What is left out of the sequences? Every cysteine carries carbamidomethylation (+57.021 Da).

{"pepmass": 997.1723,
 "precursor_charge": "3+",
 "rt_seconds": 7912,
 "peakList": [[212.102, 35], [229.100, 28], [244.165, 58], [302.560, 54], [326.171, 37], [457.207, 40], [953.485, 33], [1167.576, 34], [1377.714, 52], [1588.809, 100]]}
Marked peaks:
y2: 244.165
y9: 953.485
y11: 1167.576
y13: 1377.714
y15: 1588.809
Proposed sequence: GVQPMLDAVVDYLPNPLDVGSIEAHDPK, 0.60
Observed mass: 2988.495 Da

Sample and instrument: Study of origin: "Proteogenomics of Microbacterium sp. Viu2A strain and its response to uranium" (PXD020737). The sample was obtained from Microbacterium sp. The sample: strain: Viu2A. The protease used was trypsin. Acquisition instrument: Q Exactive HF.